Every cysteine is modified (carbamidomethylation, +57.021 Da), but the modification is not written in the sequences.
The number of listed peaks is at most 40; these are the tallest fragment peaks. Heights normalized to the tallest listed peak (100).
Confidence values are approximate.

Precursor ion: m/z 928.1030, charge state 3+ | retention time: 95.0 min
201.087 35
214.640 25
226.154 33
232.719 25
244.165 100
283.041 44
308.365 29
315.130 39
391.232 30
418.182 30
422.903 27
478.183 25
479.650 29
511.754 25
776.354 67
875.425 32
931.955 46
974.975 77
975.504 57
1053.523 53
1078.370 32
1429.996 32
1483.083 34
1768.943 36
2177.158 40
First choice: GGAEFDTGVSGGSASGGLHYPEGTVTFPK
How sure: 60%
Precursor neutral mass: 2781.287 Da
Identified fragments:
201.087 35 unknown
214.640 25 unknown
226.154 33 y2-H2O
232.719 25 unknown
244.165 100 y2
283.041 44 unknown
308.365 29 unknown
315.130 39 b4
391.232 30 y3
418.182 30 unknown
422.903 27 unknown
478.183 25 unknown
479.650 29 unknown
511.754 25 unknown
776.354 67 unknown
875.425 32 unknown
931.955 46 unknown
974.975 77 y20++
975.504 57 y9
1053.523 53 unknown
1078.370 32 unknown
1429.996 32 unknown
1483.083 34 unknown
1768.943 36 unknown
2177.158 40 unknown

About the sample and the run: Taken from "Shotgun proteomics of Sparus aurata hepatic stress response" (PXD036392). The biological source of the sample is Sparus aurata. Recorded for this sample: material: liver; trial: overcrowding; time: 54 days. The protease here was trypsin. Instrument | Q Exactive.